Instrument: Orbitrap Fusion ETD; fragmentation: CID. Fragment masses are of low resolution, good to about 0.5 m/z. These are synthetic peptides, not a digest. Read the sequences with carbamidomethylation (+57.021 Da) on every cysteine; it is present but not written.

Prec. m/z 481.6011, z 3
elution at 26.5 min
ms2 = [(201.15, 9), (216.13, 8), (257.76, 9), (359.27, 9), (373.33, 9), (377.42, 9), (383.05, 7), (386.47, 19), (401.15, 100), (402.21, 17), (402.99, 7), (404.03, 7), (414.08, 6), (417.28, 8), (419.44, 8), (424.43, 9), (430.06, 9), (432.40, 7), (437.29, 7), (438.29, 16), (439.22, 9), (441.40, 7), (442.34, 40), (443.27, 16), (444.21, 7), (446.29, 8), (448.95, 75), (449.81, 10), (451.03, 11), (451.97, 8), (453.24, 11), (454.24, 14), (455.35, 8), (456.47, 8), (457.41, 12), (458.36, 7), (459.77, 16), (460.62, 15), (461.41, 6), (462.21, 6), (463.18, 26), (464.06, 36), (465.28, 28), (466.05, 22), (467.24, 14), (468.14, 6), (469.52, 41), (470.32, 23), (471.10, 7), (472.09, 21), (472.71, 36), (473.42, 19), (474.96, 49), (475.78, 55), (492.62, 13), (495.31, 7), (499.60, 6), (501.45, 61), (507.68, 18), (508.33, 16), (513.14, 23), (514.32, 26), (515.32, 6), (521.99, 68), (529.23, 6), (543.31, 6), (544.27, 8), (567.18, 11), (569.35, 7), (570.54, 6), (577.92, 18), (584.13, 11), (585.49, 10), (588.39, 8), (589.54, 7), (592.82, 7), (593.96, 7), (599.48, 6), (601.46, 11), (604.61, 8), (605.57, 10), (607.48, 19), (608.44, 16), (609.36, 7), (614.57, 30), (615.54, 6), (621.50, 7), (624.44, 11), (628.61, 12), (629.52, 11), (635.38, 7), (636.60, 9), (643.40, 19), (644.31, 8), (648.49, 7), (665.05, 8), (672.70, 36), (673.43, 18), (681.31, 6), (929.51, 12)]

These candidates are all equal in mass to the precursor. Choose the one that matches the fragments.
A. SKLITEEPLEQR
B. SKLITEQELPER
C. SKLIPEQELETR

(B)

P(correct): 0.99
Ion assignments:
mz,ion
201.15,y3^2
216.13,b2
386.47,y6^2
401.15,y3
402.21,y3 M+1
442.34,b4
451.03,y7^2
456.47,b8-18^2
475.78,prec-18^3
501.45,y8^2
514.32,y4
515.32,y4 M+1
521.99,b9^2
543.31,b5
614.57,y10^2
643.40,y5
644.31,y5 M+1
929.51,b8